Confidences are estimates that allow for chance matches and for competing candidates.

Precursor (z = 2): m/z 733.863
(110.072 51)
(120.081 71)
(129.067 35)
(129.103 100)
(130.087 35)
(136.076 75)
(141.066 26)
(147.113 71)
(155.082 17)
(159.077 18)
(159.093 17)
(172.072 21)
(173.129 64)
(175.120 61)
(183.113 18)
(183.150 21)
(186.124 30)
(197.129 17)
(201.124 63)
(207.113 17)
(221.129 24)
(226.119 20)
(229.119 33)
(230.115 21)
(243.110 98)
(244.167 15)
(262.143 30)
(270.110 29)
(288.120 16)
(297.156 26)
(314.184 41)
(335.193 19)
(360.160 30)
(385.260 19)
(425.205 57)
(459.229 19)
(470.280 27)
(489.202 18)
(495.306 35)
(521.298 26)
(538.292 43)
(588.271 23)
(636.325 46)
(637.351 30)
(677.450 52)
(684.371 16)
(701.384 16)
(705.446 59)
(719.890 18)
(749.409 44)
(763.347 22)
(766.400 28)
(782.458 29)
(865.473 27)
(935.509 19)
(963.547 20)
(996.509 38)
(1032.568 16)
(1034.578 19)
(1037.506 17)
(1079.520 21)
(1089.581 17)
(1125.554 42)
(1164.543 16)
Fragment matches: 147.11 is y1 +K; 262.14 is y2 +D; 425.21 is y3 +Y; 538.29 is y4 +I; 637.35 is y5 +V; 766.40 is y6 +E; 865.47 is y7 +V; 996.51 is y8 +M; 1125.55 is y9 +E; 129.07 is b2 +AG; 243.11 is b3 +N; 129.10 is y1-H2O; 130.09 is y1-NH3; 360.16 is int. VEM; 459.23 is int. VEMV; 489.20 is int. EMVE; 136.08 is imm. Y
Leading candidate: AGNVEMVEVIYDK
How sure: 99%
Matched intensity: 37% | Bonds covered: 11 of 12 | Observed mass: 1465.711 Da

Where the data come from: Cleavage enzyme: trypsin. The method of fragmentation was HCD.